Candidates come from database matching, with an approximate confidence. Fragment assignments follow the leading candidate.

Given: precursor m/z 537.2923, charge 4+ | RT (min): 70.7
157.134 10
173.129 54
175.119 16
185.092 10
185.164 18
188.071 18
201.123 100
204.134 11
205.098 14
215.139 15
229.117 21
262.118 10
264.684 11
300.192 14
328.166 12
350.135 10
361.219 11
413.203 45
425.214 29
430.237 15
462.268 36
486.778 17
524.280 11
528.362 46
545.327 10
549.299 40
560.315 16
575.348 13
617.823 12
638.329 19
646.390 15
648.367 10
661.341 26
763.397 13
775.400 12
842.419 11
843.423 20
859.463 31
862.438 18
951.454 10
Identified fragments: 528.362 [y4], 264.684 [y4++], 859.463 [y7 +SED], 430.237 [y7++], 486.778 [y8++ +L], 560.315 [y9++ +F], 617.823 [y10++ +D], 201.123 [b2 +SL], 300.192 [b3 +V], 173.129 [a2]
Shortlist:
1) SLVPSVDLTDFLSEDPKRK, probability 90%
Formula: C95H156N24O32
Monoisotopic mass: 2145.1317 Da
Precursor mass error: +3.9 ppm
Share of listed intensity explained: 38%
Backbone bonds with an ion: 7 of 18
Precursor neutral mass: 2145.140 Da
Residues whose order the peaks leave open: S1-L2, P4-T9, S13-D15, P16-K19

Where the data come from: The sample was taken from Maribacter sp. MAR_2009_72. The sample: strain: MAR_2009_72 (DSM 29384); material: cells; medium: HaHa_100V with 0.3 g/L casamino acids; treatment: galactose; dose: 2 g/L; time: harvest at OD600 0.25. Protein digestion was performed with trypsin. Recorded with HCD fragmentation (instrument: Q Exactive HF).